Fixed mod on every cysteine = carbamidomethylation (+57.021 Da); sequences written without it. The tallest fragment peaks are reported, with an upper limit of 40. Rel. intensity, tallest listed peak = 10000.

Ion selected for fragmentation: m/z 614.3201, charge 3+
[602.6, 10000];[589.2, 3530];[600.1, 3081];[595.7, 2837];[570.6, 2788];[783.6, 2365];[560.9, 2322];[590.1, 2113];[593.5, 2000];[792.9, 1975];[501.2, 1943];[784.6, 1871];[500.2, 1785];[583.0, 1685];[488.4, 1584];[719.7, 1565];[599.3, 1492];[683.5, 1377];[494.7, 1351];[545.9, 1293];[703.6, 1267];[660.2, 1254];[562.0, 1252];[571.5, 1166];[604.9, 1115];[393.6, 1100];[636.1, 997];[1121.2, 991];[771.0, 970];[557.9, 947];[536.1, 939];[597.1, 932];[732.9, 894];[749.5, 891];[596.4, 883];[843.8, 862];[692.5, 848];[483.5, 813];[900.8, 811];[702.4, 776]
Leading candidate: SGIEALSHENTLTELAR, 90%
Theoretical neutral mass: 1839.9327 Da; Error: +3.2 ppm; Explained intensity: 18%; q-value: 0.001; Neutral mass: 1839.938 Da
Matched peaks:
488.4 → y4
589.2 → y5
702.4 → y6
636.1 → y11^2
692.5 → y12^2
792.9 → y14^2
570.6 → b11^2

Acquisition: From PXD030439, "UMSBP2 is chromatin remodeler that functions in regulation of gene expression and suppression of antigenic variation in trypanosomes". Sample species: Trypanosoma brucei. Experimental condition: material: cell lysate; treatment: affinity pull-down with TbUMSBP2 bait; extract: high-salt eluate, SDS-PAGE gel band, tryptic digest. The digesting enzyme was trypsin. The measurements used LTQ Orbitrap as the mass spectrometer and CID for fragmentation. Fragments were measured at unit resolution, so match them within 0.5 m/z.